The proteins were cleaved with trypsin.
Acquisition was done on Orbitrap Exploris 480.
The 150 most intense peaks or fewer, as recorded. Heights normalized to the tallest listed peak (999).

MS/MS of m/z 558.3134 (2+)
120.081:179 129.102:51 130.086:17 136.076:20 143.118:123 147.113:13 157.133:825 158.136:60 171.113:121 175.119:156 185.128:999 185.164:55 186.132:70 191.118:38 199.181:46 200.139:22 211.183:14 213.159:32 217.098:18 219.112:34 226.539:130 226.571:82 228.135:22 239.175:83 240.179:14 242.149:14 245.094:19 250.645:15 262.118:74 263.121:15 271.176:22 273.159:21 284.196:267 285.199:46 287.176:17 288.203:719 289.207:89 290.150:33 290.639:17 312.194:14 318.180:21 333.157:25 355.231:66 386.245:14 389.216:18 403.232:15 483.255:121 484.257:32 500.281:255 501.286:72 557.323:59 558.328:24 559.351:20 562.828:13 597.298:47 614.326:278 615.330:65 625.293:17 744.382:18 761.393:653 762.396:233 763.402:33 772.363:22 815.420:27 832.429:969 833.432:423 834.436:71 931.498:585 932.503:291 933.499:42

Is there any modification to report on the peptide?
None to report.

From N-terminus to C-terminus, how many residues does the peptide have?
10 amino acid residues.

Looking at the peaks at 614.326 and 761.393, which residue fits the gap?
The residue mass of phenylalanine (F) is 147.068, which matches the gap of 147.067.

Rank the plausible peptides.
ALVAFNPDLR
Probability correct: 99%

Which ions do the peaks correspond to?
185.13 b2
832.43 y7
157.13 a2
288.20 y2
761.39 y6
931.50 y8
833.43 y7 M+1
932.50 y8 M+1
614.33 y5
284.20 b3
500.28 y4
762.40 y6 M+1
120.08 F immonium
175.12 y1
143.12 internal-VA-28
483.26 y4-17
171.11 internal-VA
289.21 y2 M+1
262.12 internal-FN
501.29 y4 M+1
834.44 y7 M+2
186.13 b2 M+1
355.23 b4
615.33 y5 M+1
158.14 a2 M+1
185.16 internal-LV-28
597.30 y5-17
285.20 b3 M+1
933.50 y8 M+2
191.12 internal-AF-28
219.11 internal-AF
763.40 y6 M+2
484.26 y4-17 M+1
213.16 internal-LV
333.16 internal-AFN
271.18 y2-17
318.18 internal-VAF
403.23 y3
263.12 internal-FN M+1

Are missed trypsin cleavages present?
Missed sites: 0.

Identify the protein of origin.
Small ribosomal subunit protein uS9 (rpsI, H9U9R5), residues 88 to 97.

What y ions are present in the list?
y1, y2, y3, y4, y5, y6, y7 and y8.

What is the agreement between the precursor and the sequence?
Calculated m/z: 558.3140; error: -1.1 ppm.